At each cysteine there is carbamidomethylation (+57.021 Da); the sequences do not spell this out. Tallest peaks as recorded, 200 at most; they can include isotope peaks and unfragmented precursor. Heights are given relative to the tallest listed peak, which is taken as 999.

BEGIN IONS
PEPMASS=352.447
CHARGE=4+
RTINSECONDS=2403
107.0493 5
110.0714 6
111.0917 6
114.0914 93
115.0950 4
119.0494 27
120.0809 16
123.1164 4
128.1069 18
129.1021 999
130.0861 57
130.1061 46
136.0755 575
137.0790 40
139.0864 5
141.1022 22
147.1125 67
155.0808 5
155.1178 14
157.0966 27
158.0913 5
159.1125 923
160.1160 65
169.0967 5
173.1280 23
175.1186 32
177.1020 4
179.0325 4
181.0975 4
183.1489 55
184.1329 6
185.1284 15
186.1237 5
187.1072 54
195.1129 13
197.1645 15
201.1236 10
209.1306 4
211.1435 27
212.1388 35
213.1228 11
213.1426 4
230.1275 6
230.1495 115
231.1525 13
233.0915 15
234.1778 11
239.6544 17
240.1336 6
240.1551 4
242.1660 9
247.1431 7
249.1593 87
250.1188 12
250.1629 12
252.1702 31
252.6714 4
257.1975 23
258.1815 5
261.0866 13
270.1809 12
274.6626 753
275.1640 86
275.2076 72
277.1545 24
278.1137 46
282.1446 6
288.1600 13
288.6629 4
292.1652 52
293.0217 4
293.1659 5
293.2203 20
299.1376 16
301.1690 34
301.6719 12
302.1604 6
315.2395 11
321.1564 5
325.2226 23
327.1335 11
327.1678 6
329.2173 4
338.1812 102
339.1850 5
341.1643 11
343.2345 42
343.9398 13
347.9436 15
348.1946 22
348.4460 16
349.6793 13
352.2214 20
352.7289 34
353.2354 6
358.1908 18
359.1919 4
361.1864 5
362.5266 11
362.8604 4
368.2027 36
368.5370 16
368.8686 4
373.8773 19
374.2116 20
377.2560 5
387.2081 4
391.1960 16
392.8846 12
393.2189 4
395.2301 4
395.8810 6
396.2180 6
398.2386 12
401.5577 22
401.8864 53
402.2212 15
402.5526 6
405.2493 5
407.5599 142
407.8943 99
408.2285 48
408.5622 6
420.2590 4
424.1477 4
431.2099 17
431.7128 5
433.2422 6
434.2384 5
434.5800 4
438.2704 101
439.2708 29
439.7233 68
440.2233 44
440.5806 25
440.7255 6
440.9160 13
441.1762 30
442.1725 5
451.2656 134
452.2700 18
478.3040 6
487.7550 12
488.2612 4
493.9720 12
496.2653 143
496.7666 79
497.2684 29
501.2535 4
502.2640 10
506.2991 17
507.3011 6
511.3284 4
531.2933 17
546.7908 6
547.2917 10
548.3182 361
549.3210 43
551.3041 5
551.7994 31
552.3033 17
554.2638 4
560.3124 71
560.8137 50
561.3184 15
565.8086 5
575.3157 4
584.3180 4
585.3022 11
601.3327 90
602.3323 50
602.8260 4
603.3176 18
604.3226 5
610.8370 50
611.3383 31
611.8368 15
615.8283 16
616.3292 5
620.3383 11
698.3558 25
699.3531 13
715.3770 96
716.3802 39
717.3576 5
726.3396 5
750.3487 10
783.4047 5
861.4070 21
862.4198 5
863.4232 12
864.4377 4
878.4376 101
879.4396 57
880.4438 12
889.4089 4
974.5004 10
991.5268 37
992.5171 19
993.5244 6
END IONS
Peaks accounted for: 129.1021 (y1-H2O); 130.0861 (y1-NH3); 130.1061 (y1-H2O 13C); 136.0755 (imm. Y); 137.0790 (imm. Y 13C); 147.1125 (y1); 159.1125 (a2); 160.1160 (a2 13C); 169.0967 (b2-H2O); 173.1280 (internal VT-CO); 187.1072 (b2); 201.1236 (internal VT); 212.1388 (internal TK-H2O); 213.1426 (internal TK-H2O 13C); 230.1495 (internal TK); 231.1525 (internal TK 13C); 249.1593 (internal IY-CO); 250.1188 (internal YN-CO); 250.1629 (internal IY-CO 13C); 257.1975 (y2-H2O); 258.1815 (y2-NH3); 275.2076 (y2); 277.1545 (internal IY); 278.1137 (internal YN); 292.1652 (internal YK); 293.1659 (internal YK 13C); 299.1376 (internal YY-CO); 301.1690 (y4 2+); 301.6719 (y4 2+ 13C); 325.2226 (internal TKI-H2O); 327.1335 (internal YY); 329.2173 (internal VTK); 343.2345 (internal TKI); 347.9436 (precursor-H2O 4+); 348.1946 (precursor-H2O 4+ 13C); 348.4460 (precursor-H2O 4+ 13C2); 349.6793 (y5-NH3 2+); 358.1908 (y5 2+); 373.8773 (y8 3+); 374.2116 (y8 3+ 13C); 391.1960 (internal IYN); 398.2386 (b4-H2O); 405.2493 (internal KIY); 407.5599 (y9 3+); 407.8943 (y9 3+ 13C); 408.2285 (y9 3+ 13C2); 408.5622 (y9 3+ 13C3); 420.2590 (y3-H2O); 431.2099 (y6-NH3 2+); 431.7128 (y6-NH3 2+ 13C); 438.2704 (y3); 439.2708 (y3 13C); 439.7233 (y6 2+); 440.2233 (y6 2+ 13C); 440.5806 (y10 3+); 440.7255 (y6 2+ 13C2); 440.9160 (y10 3+ 13C); 441.1762 (internal YNY); 487.7550 (y7-NH3 2+); 488.2612 (y7-NH3 2+ 13C); 496.2653 (y7 2+); 496.7666 (y7 2+ 13C); 497.2684 (y7 2+ 13C2); 506.2991 (internal TKIY); 507.3011 (internal TKIY 13C); 511.3284 (b5-H2O); 551.7994 (y8-NH3 2+); 552.3033 (y8-NH3 2+ 13C); 554.2638 (internal IYNY); 560.3124 (y8 2+); 560.8137 (y8 2+ 13C); 561.3184 (y8 2+ 13C2); 601.3327 (y4); 602.3323 (y4 13C); 610.8370 (y9 2+); 611.3383 (y9 2+ 13C); 611.8368 (y9 2+ 13C2); 698.3558 (y5-NH3); 699.3531 (y5-NH3 13C); 715.3770 (y5); 716.3802 (y5 13C); 861.4070 (y6-NH3); 878.4376 (y6); 879.4396 (y6 13C); 880.4438 (y6 13C2); 974.5004 (y7-NH3); 991.5268 (y7)
Peptide call: SVTKIYNYYKK
Confidence: 0.99
Runners-up: n/a
Modified residues: none; Calculated mass: 1405.7606 Da; Cleavages seen: 10 of 10; Species: Homo sapiens; Order taken from the database: none

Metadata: This sample is of Homo sapiens origin. Conditions of this sample: clinical group: acute myeloid leukemia; method: Q Exactive LC-MS/MS. Proteins were subjected to digestion with trypsin. Fragmentation type: HCD.